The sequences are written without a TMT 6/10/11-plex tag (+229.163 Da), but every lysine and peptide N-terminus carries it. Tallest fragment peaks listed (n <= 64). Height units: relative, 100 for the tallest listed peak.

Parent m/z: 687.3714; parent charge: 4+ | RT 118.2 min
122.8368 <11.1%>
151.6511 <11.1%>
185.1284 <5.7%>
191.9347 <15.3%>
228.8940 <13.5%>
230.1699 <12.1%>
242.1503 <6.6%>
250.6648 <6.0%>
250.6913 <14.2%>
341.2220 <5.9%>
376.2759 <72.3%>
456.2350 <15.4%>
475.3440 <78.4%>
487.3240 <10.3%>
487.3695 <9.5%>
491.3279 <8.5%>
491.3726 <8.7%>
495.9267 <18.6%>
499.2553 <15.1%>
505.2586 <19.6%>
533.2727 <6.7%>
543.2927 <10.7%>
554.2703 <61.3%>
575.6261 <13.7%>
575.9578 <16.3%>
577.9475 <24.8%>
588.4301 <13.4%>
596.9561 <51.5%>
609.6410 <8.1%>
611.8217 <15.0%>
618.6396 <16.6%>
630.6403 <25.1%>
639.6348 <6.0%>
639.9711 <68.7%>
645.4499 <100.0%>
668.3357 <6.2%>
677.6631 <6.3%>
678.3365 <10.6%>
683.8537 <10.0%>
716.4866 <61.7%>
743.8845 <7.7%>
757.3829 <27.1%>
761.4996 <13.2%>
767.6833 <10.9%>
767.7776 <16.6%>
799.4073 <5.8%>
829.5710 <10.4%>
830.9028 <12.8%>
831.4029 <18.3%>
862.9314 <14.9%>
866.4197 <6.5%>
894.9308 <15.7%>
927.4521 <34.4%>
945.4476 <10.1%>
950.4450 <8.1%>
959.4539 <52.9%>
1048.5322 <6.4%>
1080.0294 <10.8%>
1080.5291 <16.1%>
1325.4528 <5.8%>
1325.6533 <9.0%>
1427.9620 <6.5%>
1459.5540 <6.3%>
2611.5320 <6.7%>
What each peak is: y1 +K at 376.2759, y2 +V at 475.3440, y3 +L at 588.4301, y4 +G at 645.4499, y5 +A at 716.4866, y6 +I at 829.5710, b8^2 at 543.2927, b9^2 +H at 611.8217, b11^2 +GS at 683.8537, b11^3 at 456.2350, b12^2 +F at 757.3829, b12^3 at 505.2586, b13^2 +M[+15.9949] at 830.9028, b13^3 at 554.2703, b14^2 +A at 866.4197, b14^3 at 577.9475, b15^2 +G at 894.9308, b15^3 at 596.9561, b16^2 +E at 959.4539, b16^3 at 639.9711, b17^3 +I at 677.6631, b19^2 +AG at 1080.0294, b16-18^2 at 950.4450, IA internal at 185.1284, IAG internal at 242.1503, cleaved tag at 230.1699, b13^2 isotope at 831.4029, b19^2 isotope at 1080.5291
Best candidate: AVLEGDRDHGSFM[+15.9949]AGEIAGLVK
Probability correct: 0.99
Calculated mass: 2745.4525 Da
Bonds covered: 13 of 21
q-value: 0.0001
Measured neutral mass: 2745.456 Da
Order taken from the database: A1-D8, G10-S11

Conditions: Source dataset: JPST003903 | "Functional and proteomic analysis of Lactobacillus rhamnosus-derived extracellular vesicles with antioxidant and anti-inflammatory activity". Taxonomy: Lacticaseibacillus rhamnosus. Vesicles lysed in 8 M urea, reduced with DTT, alkylated with iodoacetamide, trypsin digested, C18 desalted, TMT 6-plex labelled and pooled; nano-LC on PepMap C18 50 cm, 180 min gradient, Orbitrap Exploris 480. Proteolysis was carried out with trypsin. Note that fragmentation was by HCD.